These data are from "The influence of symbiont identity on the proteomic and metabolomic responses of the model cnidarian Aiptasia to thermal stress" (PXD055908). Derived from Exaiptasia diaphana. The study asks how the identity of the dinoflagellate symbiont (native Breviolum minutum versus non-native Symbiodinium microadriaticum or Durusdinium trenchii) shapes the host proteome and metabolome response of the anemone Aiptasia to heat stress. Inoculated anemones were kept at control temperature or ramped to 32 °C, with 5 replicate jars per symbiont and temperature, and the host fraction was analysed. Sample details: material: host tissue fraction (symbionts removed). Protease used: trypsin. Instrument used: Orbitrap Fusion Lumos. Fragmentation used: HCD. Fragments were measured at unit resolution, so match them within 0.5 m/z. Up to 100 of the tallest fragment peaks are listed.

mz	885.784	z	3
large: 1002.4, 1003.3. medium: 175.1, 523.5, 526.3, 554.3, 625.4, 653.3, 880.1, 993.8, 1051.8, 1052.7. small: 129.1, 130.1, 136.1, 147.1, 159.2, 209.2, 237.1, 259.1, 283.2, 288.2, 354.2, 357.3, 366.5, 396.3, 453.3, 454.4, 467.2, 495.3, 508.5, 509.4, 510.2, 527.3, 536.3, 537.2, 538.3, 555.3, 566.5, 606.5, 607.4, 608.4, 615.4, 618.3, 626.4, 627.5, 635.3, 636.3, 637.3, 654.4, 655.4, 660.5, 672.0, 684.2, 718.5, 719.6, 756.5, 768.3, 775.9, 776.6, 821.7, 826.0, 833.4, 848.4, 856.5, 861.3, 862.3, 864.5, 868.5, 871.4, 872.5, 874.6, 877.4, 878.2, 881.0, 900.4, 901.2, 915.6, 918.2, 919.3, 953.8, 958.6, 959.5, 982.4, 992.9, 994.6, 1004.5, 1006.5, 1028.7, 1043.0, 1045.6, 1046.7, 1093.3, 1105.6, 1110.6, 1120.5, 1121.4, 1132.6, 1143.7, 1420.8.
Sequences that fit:
1) ASSGNHVPANAVIGGYDNGRPLYVAR (prob. 0.99)
Modified residues: none; Formula: C115H179N37O36; Backbone bonds with an ion: 9 of 25; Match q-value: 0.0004; Residues the ladder does not order: A1-H6, N10-V12, I13-D17, N18-G19, P21-A25
What each peak is:
ion	m/z
y1	175.1
y9^2+	523.5
a6	526.3
b6-H2O	536.3
b6-NH3	537.2
b6	554.3
b6 isotope	555.3
a7	625.4
b7-H2O	635.3
b7	653.3
b7 isotope	654.4
y6	718.5
y14^2+	775.9
y7	874.6
precursor-H2O^3+	880.1
y17^2+	918.2
y18^2+	953.8
y19^2+	1002.4
y9	1045.6
y9 isotope	1046.7
y20^2+	1051.8